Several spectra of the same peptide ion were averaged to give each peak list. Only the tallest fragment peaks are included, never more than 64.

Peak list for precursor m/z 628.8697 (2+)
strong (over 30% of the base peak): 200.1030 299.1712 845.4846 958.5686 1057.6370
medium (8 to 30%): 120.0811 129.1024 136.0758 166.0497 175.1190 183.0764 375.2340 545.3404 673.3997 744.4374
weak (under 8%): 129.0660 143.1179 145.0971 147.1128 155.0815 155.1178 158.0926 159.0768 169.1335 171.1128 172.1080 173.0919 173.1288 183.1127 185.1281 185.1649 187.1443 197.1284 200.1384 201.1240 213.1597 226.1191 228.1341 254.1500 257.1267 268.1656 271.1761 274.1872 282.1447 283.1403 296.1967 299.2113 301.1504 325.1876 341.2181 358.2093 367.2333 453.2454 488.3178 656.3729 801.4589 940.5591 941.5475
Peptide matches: {"AQVLTAQGITVR": "99%"}
Elemental formula: C54H97N17O17; Calculated mass: 1255.7248 Da; Stretches of unproven order: A1-Q2
Annotated peaks: 143.1179 is GI-CO internal; 145.0971 is TA-CO internal; 155.0815 is TA-H2O internal; 158.0926 is y(1)-NH3+; 171.1128 is GI internal; 172.1080 is a(2)+; 173.0919 is TA internal; 173.1288 is TV-CO internal; 175.1190 is y(1)+; 183.0764 is b(2)-NH3+; 183.1127 is TV-H2O internal; 185.1649 is VL-CO internal; 200.1030 is b(2)+; 200.1384 is QV-CO internal; 201.1240 is TV internal; 213.1597 is VL internal; 228.1341 is QV internal; 257.1267 is AQG internal; 271.1761 is a(3)+; 274.1872 is y(2)+; 282.1447 is b(3)-NH3+; 283.1403 is TAQ-H2O internal; 299.1712 is b(3)+; 301.1504 is TAQ internal; 341.2181 is QVL internal; 358.2093 is y(3)-NH3+; 375.2340 is y(3)+; 488.3178 is y(4)+; 545.3404 is y(5)+; 656.3729 is y(6)-NH3+; 673.3997 is y(6)+; 744.4374 is y(7)+; 845.4846 is y(8)+; 940.5591 is y(9)-H2O+; 941.5475 is y(9)-NH3+; 958.5686 is y(9)+; 1057.6370 is y(10)+

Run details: The specimen is from Escherichia coli. Fragmentation mode: HCD.